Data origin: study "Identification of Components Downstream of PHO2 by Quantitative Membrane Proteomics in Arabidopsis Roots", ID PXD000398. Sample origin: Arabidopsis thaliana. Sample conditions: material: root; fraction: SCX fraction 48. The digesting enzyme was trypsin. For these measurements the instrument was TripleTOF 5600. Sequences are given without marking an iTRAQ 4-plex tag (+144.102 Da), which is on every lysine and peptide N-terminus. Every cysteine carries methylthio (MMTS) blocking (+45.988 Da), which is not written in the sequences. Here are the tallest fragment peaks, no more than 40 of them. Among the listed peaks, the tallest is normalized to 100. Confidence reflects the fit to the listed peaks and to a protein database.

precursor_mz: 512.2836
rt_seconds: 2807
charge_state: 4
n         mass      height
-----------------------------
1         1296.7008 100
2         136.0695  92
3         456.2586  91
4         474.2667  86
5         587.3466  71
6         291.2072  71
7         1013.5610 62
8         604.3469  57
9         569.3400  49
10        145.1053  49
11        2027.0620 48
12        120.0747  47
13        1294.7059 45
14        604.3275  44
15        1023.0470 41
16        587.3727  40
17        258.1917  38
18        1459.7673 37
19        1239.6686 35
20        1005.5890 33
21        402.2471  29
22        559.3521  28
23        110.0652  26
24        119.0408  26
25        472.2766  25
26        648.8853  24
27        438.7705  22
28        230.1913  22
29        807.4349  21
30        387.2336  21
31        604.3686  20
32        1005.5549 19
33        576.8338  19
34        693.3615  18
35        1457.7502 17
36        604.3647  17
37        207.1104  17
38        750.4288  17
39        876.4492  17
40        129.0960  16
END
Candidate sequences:
1. LESIYGSFEKPSEK (prob. 99%)
PTMs: only the fixed ones
Monoisotopic mass: 2045.1046 Da
Error: +0.3 ppm
Matched intensity: 49%
Cleavages seen: 10 of 13
Neutral mass: 2045.105 Da
Fragment annotation: 1296.7008 -> y9 | 456.2586 -> b3-H2O | 474.2667 -> b3 | 587.3466 -> b4 | 604.3469 -> y4 | 569.3400 -> b4-H2O | 258.1917 -> b1 | 1459.7673 -> y10 | 1239.6686 -> y8 | 1005.5890 -> y6 | 402.2471 -> y2-H2O | 559.3521 -> a4 | 438.7705 -> y5(2+) | 807.4349 -> b6 | 387.2336 -> b2 | 576.8338 -> y7(2+) | 750.4288 -> b5 | 876.4492 -> b7-H2O